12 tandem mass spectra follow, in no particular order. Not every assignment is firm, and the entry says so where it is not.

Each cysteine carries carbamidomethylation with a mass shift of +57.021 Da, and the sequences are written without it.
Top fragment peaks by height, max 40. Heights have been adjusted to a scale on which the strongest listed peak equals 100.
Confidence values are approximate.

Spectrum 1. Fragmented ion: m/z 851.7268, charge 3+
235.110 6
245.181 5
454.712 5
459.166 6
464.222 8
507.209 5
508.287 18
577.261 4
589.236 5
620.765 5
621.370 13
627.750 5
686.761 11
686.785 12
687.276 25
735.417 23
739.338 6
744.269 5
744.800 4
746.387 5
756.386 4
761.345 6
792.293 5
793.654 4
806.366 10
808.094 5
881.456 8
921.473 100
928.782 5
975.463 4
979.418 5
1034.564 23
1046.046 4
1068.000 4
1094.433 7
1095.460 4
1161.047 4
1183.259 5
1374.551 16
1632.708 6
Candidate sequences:
1) QRYECLEDYDFIGENIYLGR, 90%
Monoisotopic mass: 2552.1642 Da; Bonds covered: 8 of 19; Protein: GLIPR1-like protein 1 (Glipr1l1, Q9DAG6); Taxon: Mus musculus; Order not fixed by the main ion series: Q1-E4, C5-E7, D8-D10, G13-E14, Y17-R20
Fragment assignments:
y4 508.29
b4 577.26
y5 621.37
b10++ 686.79
y6 735.42
y8 921.47
b7 979.42
y9 1034.56
b12 1632.71

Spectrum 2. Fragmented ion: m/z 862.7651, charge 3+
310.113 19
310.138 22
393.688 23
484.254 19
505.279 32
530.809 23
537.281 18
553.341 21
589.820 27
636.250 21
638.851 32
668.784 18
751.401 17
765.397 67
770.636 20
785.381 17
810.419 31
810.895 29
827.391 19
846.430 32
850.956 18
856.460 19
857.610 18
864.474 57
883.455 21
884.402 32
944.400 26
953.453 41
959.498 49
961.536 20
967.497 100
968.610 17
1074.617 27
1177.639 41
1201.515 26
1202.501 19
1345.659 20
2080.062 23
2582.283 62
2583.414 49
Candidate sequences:
1) DGHLLFGQVPLVEIDGMM[Oxidation]LTQTR, 90%
Monoisotopic mass: 2585.2982 Da; Bonds covered: 7 of 22; Protein: Glutathione S-transferase A4 (Gsta4, P24472); Taxon: Mus musculus; Order not fixed by the main ion series: D1-H3, L4-V9, P10-L11, E13-D15, G16-M17, M18-L19, T20-R23
Fragment assignments:
b3 310.11
b9++ 484.25
y4 505.28
b12++ 638.85
b14-NH3++ 751.40
y6 765.40
y14++ 810.42
y15-H2O++ 850.96
y8 953.45
b9 967.50
b11 1177.64

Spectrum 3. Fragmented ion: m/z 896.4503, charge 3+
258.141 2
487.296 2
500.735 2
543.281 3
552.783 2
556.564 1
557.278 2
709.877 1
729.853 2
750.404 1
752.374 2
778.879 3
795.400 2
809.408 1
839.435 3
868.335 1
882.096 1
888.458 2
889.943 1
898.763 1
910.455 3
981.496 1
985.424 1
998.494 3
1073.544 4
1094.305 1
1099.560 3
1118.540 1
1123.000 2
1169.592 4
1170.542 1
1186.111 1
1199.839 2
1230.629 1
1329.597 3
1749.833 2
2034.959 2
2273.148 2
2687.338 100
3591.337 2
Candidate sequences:
1) GDIEKCLTTIVKCATSTPAFFAEK, 90%
Monoisotopic mass: 2686.3346 Da; Bonds covered: 9 of 23; Protein: Annexin A1 (Anxa1, P10107); Taxon: Mus musculus; Order not fixed by the main ion series: G1-E4, C6-I10, T15-S16, P18-K24
Fragment assignments:
a3 258.14
b9-H2O++ 500.74
b5 543.28
b10-H2O++ 557.28
y14++ 778.88
b14++ 795.40
y7 809.41
y8 910.46
y11 1169.59
b11 1230.63
y12 1329.60
y20 2273.15

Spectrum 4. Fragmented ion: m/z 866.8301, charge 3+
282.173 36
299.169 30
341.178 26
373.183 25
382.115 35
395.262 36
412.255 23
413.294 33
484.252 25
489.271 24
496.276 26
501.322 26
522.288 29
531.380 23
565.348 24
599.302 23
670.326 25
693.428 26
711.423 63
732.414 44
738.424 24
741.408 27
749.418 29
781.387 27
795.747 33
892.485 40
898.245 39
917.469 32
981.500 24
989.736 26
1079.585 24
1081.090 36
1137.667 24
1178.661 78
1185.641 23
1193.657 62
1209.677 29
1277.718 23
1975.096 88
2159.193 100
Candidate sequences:
1) VIGGLLAGQLYHVVVVSYLQSQVR, 90%
Monoisotopic mass: 2597.4693 Da; Bonds covered: 7 of 23; Protein: Collagen alpha-3(VI) chain (Col6a3, E9PWQ3); Taxon: Mus musculus; Order not fixed by the main ion series: V1-I2, G3-L5, L6-A7, G8-V13, V16-Q20, S21-R24
Fragment assignments:
int(GQL) 299.17
y4 489.27
y9 1079.59
y10 1178.66
y22++ 1193.66
y11 1277.72
y17 1975.10
y19 2159.19

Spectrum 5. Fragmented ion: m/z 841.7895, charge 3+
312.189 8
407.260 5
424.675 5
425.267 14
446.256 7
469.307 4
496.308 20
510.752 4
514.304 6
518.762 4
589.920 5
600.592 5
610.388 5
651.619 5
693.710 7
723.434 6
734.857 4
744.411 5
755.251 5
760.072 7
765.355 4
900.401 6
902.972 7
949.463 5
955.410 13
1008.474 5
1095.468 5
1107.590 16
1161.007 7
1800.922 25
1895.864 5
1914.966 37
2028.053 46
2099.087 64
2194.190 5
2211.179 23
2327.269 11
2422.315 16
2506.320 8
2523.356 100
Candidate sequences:
1) TPILAINPIDRPGEPENLHIADK, 90%
Monoisotopic mass: 2522.3493 Da; Bonds covered: 8 of 22; Protein: Titin (Ttn, A2ASS6); Taxon: Mus musculus; Order not fixed by the main ion series: P2-I3, P8-E14, P15-H19, I20-K23
Fragment assignments:
b3 312.19
b4-H2O 407.26
b4 425.27
y4 446.26
b5 496.31
b7 723.43
b14++ 744.41
y17-NH3++ 949.46
y16 1800.92
y17 1914.97
y18 2028.05
y19 2099.09
y20-H2O 2194.19
y22 2422.32
parent 2523.36

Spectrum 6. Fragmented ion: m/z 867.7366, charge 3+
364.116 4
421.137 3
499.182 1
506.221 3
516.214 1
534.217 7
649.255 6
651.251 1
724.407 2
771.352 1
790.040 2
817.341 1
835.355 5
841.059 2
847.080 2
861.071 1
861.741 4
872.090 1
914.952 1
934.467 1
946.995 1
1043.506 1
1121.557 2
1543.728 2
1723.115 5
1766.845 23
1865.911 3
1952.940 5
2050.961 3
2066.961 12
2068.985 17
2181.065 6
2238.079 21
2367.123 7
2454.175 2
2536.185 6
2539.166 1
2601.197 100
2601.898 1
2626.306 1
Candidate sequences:
1) M[Oxidation]SEGIDSVPEDVSGTKDDQISTFK, 90%
Monoisotopic mass: 2600.1800 Da; Bonds covered: 8 of 23; Protein: Fibrous sheath CABYR-binding protein (Fscb, A1EGX6); Taxon: Mus musculus; Order not fixed by the main ion series: P9-K24
Fragment assignments:
b3 364.12
b4 421.14
b5-H2O 516.21
b5 534.22
b6 649.26
b8-CH4SO 771.35
b8-H2O 817.34
b8 835.36
parent-H2O+++ 861.74
y16 1766.85
y17 1865.91
y18 1952.94
y19-NH3 2050.96
y20 2181.07
y21 2238.08
y22 2367.12
y23 2454.18
parent 2601.20

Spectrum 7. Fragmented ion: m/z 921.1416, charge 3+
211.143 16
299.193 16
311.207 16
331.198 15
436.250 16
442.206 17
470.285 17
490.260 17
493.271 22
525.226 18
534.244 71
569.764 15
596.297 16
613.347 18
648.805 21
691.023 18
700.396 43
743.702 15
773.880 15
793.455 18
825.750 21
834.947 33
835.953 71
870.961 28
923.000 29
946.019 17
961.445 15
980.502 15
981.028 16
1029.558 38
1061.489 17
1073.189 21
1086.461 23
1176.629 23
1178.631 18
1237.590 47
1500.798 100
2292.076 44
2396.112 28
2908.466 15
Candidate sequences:
1) TTVAYHEAGHAVVGWFLEHADPLLK, 60%
Fragment assignments:
b10++ 534.24
b11++ 569.76
y7 793.46
b12 1237.59
b21 2292.08

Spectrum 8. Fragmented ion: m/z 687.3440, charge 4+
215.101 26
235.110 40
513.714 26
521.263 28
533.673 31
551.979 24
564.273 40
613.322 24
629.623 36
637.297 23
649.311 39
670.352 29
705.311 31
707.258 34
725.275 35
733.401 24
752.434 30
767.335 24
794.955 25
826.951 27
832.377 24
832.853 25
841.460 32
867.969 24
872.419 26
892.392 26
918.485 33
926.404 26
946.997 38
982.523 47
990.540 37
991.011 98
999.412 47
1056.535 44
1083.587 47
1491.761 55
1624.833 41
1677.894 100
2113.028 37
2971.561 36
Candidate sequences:
1) SAFSSGVMSGTGSALHSVTHLLESVER, 90%
Monoisotopic mass: 2745.3392 Da; Bonds covered: 7 of 26; Protein: Testis-expressed protein 44 (Tex44, Q9DA60); Taxon: Mus musculus; Order not fixed by the main ion series: S1-M8, S13-V18, H20-R27
Fragment assignments:
b8 767.34
b18++ 832.38
y16++ 867.97
y17++ 918.49
y18++ 947.00
y8 982.52
y9 1083.59
y15 1677.89

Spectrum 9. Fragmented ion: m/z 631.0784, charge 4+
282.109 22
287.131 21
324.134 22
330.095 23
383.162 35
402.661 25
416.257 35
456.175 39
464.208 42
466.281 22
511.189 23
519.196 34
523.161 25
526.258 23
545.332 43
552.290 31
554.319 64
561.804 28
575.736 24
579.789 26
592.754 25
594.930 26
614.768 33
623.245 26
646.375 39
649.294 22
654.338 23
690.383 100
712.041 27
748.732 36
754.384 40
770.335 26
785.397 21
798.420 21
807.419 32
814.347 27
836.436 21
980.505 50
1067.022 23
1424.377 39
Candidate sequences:
1) FLQSSTSVENHEFLLVHHLQR, 90%
Monoisotopic mass: 2520.2874 Da; Bonds covered: 5 of 20; Protein: Protein ELYS (Ahctf1, Q8CJF7); Taxon: Mus musculus; Order not fixed by the main ion series: F1-L2, Q3-V8, E9-H11, E12-V16, L19-R21
Fragment assignments:
y3 416.26
y10++ 646.38
y5 690.38
y19+++ 754.38
y13++ 836.44

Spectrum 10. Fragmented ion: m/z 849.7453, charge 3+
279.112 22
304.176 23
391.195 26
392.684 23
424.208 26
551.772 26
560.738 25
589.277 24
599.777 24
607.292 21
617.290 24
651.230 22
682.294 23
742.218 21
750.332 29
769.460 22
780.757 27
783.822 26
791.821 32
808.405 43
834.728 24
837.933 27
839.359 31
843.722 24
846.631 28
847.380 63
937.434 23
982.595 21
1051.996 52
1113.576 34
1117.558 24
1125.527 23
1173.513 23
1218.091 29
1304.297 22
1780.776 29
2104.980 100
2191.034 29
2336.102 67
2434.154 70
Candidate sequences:
1) LPFSPIITLEEDGKCPSTGDDQK, 60%
Fragment assignments:
y7 750.33
y8 847.38
b9 982.60
y19++ 1052.00
y22 2434.15

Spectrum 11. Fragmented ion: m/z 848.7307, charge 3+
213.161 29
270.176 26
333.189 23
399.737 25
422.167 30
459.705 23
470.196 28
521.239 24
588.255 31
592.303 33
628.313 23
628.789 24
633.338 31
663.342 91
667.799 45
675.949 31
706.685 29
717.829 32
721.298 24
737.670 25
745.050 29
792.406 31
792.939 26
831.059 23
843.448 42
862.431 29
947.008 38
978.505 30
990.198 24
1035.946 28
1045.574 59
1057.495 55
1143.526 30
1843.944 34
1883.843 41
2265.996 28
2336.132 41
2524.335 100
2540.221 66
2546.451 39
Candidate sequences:
1) FLCSGGHNALFETFNWALSMGGK, 60%
Fragment assignments:
y6 592.30
y7 663.34
b13++ 717.83
b10 1057.50
b20-H2O 2266.00

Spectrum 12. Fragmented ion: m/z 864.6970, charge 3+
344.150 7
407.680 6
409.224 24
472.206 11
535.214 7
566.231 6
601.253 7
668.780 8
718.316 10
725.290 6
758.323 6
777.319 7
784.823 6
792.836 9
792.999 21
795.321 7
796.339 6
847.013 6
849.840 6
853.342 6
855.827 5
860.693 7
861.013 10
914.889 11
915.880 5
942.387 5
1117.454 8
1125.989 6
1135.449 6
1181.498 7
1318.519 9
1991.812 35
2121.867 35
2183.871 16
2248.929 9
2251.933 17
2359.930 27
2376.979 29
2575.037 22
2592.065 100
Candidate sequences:
1) SQQQEYNQHGYWTEDSSDPHR, 90%
Monoisotopic mass: 2591.0698 Da; Bonds covered: 8 of 20; Protein: Testis-specific expressed protein 55 (Tex55, A6X8Z9); Taxon: Mus musculus; Order not fixed by the main ion series: S1-Q2, N7-H9, G10-T13, E14-D18, P19-R21
Fragment assignments:
b3 344.15
y3 409.22
b4 472.21
int(QEYN) 535.21
b5 601.25
y12++ 725.29
y13-H2O++ 784.82
y19+++ 793.00
y7-H2O 795.32
y15++ 914.89
y8 942.39
y16 1991.81
b18 2183.87
y18 2248.93
y19-NH3 2359.93
y19 2376.98
parent 2592.07

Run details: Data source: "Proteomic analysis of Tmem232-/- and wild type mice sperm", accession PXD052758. The sample under study is from Mus musculus. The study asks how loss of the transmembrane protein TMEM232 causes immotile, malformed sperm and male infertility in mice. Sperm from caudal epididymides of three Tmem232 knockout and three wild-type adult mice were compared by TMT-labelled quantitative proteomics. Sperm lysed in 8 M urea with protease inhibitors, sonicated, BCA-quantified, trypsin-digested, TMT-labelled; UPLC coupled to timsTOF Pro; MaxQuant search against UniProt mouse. The proteins underwent trypsin digestion. MS used: timsTOF Pro. Processing: isotope clusters collapsed and converted to charge 1; other peaks left as measured.